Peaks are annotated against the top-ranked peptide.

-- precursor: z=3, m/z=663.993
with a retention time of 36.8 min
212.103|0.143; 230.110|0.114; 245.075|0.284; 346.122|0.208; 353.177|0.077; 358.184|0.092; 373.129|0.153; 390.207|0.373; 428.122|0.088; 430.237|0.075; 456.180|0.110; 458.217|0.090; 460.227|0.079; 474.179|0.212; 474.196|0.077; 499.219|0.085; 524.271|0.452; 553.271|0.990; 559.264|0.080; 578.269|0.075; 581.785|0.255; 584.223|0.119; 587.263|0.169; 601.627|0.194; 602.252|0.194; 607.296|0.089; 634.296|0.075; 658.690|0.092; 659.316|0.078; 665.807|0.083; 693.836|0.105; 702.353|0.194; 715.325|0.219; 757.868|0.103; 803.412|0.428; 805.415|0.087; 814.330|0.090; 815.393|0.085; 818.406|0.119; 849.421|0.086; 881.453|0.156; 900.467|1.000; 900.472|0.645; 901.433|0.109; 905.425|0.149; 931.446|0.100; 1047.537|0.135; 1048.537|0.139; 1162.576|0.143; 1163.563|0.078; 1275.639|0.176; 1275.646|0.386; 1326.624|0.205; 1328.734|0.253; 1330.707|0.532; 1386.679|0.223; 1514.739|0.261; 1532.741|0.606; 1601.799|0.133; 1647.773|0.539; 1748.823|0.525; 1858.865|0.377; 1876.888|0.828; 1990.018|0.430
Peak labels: 390.207 [y4]; 553.271 [y5]; 803.412 [y7]; 900.467 [y8]; 1047.537 [y9]; 524.271 [y9^2+]; 1162.576 [y10]; 581.785 [y10^2+]; 1275.646 [y11]; 702.353 [y12^2+]; 1532.741 [y13]; 1647.773 [y14]; 1748.823 [y15]; 1876.888 [y17]; 458.217 [b5]; 587.263 [b6]; 715.325 [b7]; 1386.679 [y12-NH3]; 693.836 [y12-NH3^2+]; 1514.739 [y13-H2O]; 757.868 [y13-H2O^2+]; 815.393 [y14-H2O^2+]; 901.433 [y16-H2O^2+]; 1858.865 [y17-H2O]; 245.075 [internal DE]; 346.122 [internal TDE]; 474.179 [internal TDEQ]; 1048.537 [y9 isotope]
Peptide candidates:
  IGATDEQLDFPHIYASGR: 99%
Calculated monoisotopic mass: 1988.9592 Da | Share of listed intensity explained: 64% | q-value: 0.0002 | From protein: Large ribosomal subunit assembly factor BipA (bipA, A0A0H3C6J8) | Location: 153-170 | Taxon: Caulobacter vibrioides | Precursor neutral mass: 1988.957 Da | Cleavage: one end was not made by the enzyme | Residues whose order the peaks leave open: G2-A3, H12-I13, A15-R18

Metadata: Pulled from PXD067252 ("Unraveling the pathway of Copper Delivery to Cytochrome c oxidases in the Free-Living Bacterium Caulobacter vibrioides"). Organism of origin: Caulobacter vibrioides NA1000. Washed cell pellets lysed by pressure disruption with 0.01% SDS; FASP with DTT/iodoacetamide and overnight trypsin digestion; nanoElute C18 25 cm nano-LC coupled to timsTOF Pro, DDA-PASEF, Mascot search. Conditions of this sample: strain: NA1000; material: whole cells. The sample was digested using trypsin. The spectra were recorded on timsTOF Pro.